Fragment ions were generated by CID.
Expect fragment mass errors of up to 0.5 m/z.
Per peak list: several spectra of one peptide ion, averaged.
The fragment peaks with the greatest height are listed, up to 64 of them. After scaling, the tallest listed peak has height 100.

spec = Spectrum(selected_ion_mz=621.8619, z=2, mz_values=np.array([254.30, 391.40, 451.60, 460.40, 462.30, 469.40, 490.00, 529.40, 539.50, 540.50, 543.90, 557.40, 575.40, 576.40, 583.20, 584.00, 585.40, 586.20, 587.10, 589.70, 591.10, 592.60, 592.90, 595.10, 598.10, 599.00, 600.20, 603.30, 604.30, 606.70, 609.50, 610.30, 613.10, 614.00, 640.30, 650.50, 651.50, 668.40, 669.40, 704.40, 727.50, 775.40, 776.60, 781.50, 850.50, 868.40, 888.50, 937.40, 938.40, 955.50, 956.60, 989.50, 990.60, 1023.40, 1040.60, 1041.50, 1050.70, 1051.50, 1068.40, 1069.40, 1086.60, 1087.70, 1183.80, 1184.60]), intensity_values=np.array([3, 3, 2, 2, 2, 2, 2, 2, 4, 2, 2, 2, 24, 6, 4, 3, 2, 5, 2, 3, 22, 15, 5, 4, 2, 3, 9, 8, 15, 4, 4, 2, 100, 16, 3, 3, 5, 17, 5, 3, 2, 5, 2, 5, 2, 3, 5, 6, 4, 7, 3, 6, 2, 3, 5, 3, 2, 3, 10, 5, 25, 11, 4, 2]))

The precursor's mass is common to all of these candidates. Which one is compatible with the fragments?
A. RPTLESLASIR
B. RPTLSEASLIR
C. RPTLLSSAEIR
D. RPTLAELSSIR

Answer: D
Compare the matched b and y ions: 9 for A, 8 for B, 10 for C and 16 for D.

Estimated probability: 99%
What each peak is: precursor-H2O 2+ 613.10, y10 1086.60, y5 575.40, b6 668.40, y10 iso1 1087.70, b9 955.50, y5 iso1 576.40, y9 989.50, b9-H2O 937.40, y8 888.50, a10 1040.60, b6 iso1 669.40, y7 775.40, b7 781.50, y6 704.40, b9 iso1 956.60, b8 868.40, b10-NH3 1051.50, y9 iso1 990.60, y5-H2O 557.40, b8-H2O 850.50, y7 iso1 776.60, y4 462.30